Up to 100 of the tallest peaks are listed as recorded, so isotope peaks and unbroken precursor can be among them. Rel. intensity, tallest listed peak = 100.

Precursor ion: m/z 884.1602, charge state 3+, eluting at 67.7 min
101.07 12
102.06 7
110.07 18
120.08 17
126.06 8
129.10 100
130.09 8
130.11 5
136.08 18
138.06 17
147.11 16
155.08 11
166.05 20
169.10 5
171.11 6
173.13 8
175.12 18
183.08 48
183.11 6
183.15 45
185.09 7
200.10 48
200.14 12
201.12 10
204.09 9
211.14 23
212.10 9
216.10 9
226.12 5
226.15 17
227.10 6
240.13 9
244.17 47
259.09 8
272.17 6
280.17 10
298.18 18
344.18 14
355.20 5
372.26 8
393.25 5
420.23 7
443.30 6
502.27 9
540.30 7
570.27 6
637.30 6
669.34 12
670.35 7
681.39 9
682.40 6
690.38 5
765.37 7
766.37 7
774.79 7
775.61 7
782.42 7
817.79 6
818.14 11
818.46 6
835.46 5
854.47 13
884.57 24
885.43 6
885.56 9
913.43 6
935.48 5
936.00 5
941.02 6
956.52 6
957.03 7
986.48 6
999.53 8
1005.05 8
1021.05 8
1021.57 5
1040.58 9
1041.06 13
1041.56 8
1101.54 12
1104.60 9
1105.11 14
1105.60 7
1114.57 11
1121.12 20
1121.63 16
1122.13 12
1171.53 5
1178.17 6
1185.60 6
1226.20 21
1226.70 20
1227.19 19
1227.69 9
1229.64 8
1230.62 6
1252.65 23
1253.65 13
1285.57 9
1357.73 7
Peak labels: y1 +K 147.11; y2 +P 244.17; y3 +K 372.26; y4 +A 443.30; y10 1101.54; y11 +K 1229.64; y12 +K 1357.73; y18(2+) 1021.05; y20(2+) +SL 1121.12; y22(2+) +PL 1226.20; y22(3+) 817.79; b2 +AQ 200.10; b20(2+) 1104.60; y1-H2O 129.10; y1-NH3 130.09; y2-H2O 226.15; b2-NH3 183.08; int PLS-H2O 280.17; int PLS 298.18; int PLSLE 540.30; int PLSLEE 669.34; Imm-Q 101.07; Imm-E 102.06; y1-H2O M+1 130.11; int PLSLEE M+1 670.35; b20(2+) M+1 1105.11; y20(2+) M+1 1121.63; y20(2+) M+2 1122.13; y22(2+) M+1 1226.70; y22(2+) M+2 1227.19; y22(2+) M+3 1227.69
Leading candidate: AQPLSLEELLAKKKAEEEAEAKPK, probability 90%
Molecular formula: C117H200N30O39 | Calculated mass: 2649.4589 Da | Explained intensity: 45% | Protein match: Probable ATP-dependent RNA helicase DDX23 (DDX23, Q9BUQ8) | Protein positions: 139-162 | Measured neutral mass: 2649.459 Da

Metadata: Sample source (organism): Homo sapiens. The study maps proteome changes in primary human peripheral blood mononuclear cells upon inflammatory stimulation and the counter-regulation by dexamethasone. This dataset holds the nuclear protein fraction of inflammation-stimulated cells from three donors, each split into four parts measured in duplicate. Recorded for this sample: material: peripheral blood mononuclear cells; treatment: inflammatory stimulation; extract: nuclear proteins; method: Q Exactive LC-MS/MS. Peptides were generated by digestion with trypsin. Precursor fragmentation: HCD.